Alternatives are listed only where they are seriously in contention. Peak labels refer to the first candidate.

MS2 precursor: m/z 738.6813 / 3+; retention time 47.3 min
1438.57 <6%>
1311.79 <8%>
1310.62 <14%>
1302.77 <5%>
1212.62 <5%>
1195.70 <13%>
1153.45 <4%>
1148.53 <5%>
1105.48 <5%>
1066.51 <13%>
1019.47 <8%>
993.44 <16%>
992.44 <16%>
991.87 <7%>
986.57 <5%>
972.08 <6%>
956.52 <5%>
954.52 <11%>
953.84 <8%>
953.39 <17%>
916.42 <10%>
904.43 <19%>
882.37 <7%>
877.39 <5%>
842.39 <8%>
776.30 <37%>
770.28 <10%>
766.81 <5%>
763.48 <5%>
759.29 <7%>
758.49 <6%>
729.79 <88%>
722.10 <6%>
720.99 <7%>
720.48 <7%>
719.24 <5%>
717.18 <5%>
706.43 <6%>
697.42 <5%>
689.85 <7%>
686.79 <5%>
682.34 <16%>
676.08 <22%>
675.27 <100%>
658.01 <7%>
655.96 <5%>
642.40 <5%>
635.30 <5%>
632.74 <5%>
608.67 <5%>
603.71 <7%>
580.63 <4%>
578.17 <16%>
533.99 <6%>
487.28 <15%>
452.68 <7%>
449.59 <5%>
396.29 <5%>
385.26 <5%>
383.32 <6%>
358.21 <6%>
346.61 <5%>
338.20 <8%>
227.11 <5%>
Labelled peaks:
338.20  y6^2
383.32  b3
385.26  b7^2
452.68  y8^2
533.99  b10^2
578.17  y5
675.27  y6
676.08  y6 13C
682.34  b6
759.29  y7-17
766.81  y14^2
770.28  b14^2
776.30  y7
882.37  b8
904.43  y8
916.42  y17^2
953.39  b9
992.44  b18^2
1019.47  y9
1066.51  b10
1148.53  y10
1195.70  b11
1310.62  b12
1311.79  b12 13C
1438.57  b13
Match: RPEPSDSLALEDKTPGC(cam)EGR [almost certain, 99%]
Modifications: carbamidomethylation on C17 | Theoretical neutral mass: 2213.0383 Da | Share of listed intensity explained: 54% | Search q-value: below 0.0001 | Neutral mass: 2213.022 Da

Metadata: This one is from Prymnesium parvum. The sample: strain: 12B1; material: lyophilized cell pellet; extract: tryptic peptides (urea/SDS lysate). Digestion enzyme: trypsin. Instrument and fragmentation method: Orbitrap Fusion, CID. Fragment tolerance: 0.5 m/z.